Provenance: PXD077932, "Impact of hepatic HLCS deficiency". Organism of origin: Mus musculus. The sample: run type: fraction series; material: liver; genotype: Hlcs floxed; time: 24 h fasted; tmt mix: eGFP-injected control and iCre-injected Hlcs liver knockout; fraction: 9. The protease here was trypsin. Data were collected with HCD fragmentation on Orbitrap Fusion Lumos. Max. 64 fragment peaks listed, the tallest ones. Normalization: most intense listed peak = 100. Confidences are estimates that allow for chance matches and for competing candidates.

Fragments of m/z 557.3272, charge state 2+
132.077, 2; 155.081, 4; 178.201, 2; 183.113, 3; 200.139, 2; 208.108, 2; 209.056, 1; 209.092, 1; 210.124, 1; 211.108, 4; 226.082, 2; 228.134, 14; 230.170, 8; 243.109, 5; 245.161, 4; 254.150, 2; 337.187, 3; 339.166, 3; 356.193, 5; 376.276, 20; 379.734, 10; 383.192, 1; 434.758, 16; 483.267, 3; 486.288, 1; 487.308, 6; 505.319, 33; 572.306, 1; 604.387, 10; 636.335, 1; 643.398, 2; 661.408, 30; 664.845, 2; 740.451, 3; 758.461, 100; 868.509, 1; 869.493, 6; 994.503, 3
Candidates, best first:
1. LNQPGVEK[+229.1629] (prob. 0.99)
Chemical formula: C46[13C]4H85N12[15N]O15
Precursor error: +0.5 ppm
Matched intensity: 90%
Backbone bonds with an ion: 6 of 7
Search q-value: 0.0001
Protein match: Cordon-bleu protein-like 1 (Cobll1, Q3UMF0)
Protein positions: 673-680
Protein's organism: Mus musculus
Neutral mass: 1112.640 Da
Residues the ladder does not order: L1-N2
Peak annotations:
internal PG 155.08
a2 200.14
b2-H2O 210.12
b2-NH3 211.11
b2 228.13
whole tag 230.17
internal NQ 243.11
internal PGV 254.15
b3-NH3 339.17
b3 356.19
y1 376.28
y5^2 379.73
internal PGVE 383.19
y6-H2O^2 434.76
y2-H2O 487.31
y2 505.32
y3 604.39
y4-H2O 643.40
y4 661.41
y5-H2O 740.45
y5 758.46
y6-H2O 868.51
y6-NH3 869.49